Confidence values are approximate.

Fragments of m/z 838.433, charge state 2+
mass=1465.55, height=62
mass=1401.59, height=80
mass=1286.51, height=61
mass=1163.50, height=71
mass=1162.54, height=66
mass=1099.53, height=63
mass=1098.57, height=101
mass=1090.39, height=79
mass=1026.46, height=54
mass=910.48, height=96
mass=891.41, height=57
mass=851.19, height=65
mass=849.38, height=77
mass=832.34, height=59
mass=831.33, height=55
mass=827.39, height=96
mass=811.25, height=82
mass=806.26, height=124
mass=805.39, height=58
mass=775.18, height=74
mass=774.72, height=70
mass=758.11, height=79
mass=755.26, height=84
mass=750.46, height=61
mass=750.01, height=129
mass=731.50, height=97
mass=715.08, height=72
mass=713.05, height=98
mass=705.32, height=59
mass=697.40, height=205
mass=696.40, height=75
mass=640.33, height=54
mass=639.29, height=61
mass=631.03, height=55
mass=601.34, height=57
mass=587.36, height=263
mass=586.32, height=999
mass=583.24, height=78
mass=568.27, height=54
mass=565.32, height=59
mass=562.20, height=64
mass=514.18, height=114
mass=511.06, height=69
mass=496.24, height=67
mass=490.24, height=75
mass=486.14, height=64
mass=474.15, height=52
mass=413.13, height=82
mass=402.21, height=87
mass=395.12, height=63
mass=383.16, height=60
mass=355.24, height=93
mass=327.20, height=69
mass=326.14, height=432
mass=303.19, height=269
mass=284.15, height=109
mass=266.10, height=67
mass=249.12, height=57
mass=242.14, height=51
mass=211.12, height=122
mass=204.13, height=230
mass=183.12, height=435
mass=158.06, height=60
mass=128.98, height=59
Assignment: PLDSTSTM[+15.9949]LQPSVVGK, near certain, 99%
Modifications: oxidation on M8
Elemental formula: C71H122N18O26S
Intensity explained: 60%
Backbone bonds with an ion: 10 of 15
Source protein: ATP synthase subunit beta (atpD, Q10Z38)
Position in protein: 357-372
Species: Trichodesmium erythraeum
Neutral mass: 1674.851 Da
Specificity: one end was not made by the enzyme
Order taken from the database: P1-L2, T7-M8, L9-Q10, P11-S12, G15-K16
Assignments: y2 (204.13), y3 (303.19), y4 (402.21), y6 (586.32), y8 (827.39), y11 (1162.54), y14 (1465.55), b2 (211.12), b3 (326.14), b4 (413.13), b5 (514.18), b6 (601.34), b8 (849.38), b10 (1090.39), y1-H2O (128.98), y6-H2O (568.27), y7-H2O (696.40), y7-NH3 (697.40), b4-H2O (395.12), b5-H2O (496.24), b6-H2O (583.24), b8-H2O (831.33), b8-NH3 (832.34), a2 (183.12), a5 (486.14), y6 isotope (587.36)

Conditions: The origin of the sample is Trichodesmium erythraeum IMS101. Sample conditions: strain: IMS101. Enzymatic digestion was performed using trypsin. Spectra from Orbitrap Fusion. Fragment m/z values are accurate only to about 0.5.